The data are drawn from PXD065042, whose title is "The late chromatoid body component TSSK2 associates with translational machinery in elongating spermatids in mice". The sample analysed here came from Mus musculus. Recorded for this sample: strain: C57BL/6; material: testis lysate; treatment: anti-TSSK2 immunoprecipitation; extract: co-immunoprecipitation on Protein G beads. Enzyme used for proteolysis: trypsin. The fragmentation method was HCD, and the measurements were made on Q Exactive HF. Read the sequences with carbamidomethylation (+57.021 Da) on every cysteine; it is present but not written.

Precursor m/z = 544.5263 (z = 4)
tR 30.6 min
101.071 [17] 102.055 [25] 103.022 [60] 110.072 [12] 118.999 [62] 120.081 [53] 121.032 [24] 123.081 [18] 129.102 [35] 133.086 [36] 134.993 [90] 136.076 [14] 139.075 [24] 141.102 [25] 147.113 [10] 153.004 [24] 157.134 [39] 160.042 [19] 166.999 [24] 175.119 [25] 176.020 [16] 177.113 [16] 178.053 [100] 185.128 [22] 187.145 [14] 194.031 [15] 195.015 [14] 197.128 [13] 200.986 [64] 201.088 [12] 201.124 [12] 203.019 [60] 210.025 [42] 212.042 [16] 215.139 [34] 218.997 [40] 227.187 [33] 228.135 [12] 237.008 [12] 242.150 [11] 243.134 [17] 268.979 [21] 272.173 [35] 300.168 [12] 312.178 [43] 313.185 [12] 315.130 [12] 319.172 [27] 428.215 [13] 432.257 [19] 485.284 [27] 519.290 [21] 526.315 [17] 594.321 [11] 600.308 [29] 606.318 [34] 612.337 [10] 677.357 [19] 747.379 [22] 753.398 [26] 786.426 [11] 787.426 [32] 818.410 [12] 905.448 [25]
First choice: QADLEKEELAEELASSLSGR [good, 90%]
Mods: none | Molecular formula: C90H151N25O37 | Monoisotopic mass: 2174.0703 Da | Bond coverage: 8 of 19 | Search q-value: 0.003 | Protein match: Myosin-11 (Myh11, O08638) | Residues: 1705-1724 | Taxon: Mus musculus | Observed mass: 2174.076 Da
Marked peaks: 606.32: y6, 319.17: y3, 102.06: imm. E, 175.12: y1, 519.29: y5, 677.36: y7, 432.26: y4, 101.07: a1, 428.22: b4, 315.13: b3
Probable second peptide in the scan: ELLQQISAFDNVPR [z=3] - 243.13: b2, 272.17: y2, 485.28: y4, 600.31: y5, 612.34: b5, 747.38: y6, 818.41: y7, 905.45: y8